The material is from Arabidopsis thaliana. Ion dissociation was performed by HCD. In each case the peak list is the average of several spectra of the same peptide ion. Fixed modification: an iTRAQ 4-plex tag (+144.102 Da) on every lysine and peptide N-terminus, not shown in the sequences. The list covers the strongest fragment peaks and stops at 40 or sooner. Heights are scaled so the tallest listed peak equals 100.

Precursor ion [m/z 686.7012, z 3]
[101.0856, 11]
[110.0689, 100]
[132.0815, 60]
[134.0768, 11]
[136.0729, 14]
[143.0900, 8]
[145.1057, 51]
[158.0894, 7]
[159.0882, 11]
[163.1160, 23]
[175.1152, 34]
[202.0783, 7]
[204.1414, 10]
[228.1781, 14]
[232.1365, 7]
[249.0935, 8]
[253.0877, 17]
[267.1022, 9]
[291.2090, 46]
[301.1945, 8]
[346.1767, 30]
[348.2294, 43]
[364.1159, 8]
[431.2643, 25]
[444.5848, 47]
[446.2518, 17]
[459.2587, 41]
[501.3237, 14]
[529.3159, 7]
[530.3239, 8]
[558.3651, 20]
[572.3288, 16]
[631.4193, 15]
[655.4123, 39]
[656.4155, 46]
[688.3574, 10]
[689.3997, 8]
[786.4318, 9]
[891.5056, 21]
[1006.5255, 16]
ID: SGGLLDVEHDMEALKR
How sure: near certain
Not ruled out: none close
Modifications: only the fixed ones
Molecular formula: C82[13C]6H148N24[15N]2O28S
Theoretical neutral mass: 2057.0819 Da
Share of listed intensity explained: 43%
Protein match: Threonine synthase 1, chloroplastic (TS1, Q9S7B5)
Location: 107-122
Organism: Arabidopsis thaliana
Order taken from the database: L5-V7, E8-H9, M11-E12, A13-K15
Peak assignments:
- y1, 175.1152
- y4, 631.4193
- y6, 891.5056
- y6++, 446.2518
- y7, 1006.5255
- b1, 232.1365
- b3, 346.1767
- b4, 459.2587
- b7, 786.4318
- y1-NH3, 158.0894
- a1, 204.1414
- a4, 431.2643
- imm H, 110.0689
- tag ion, 145.1057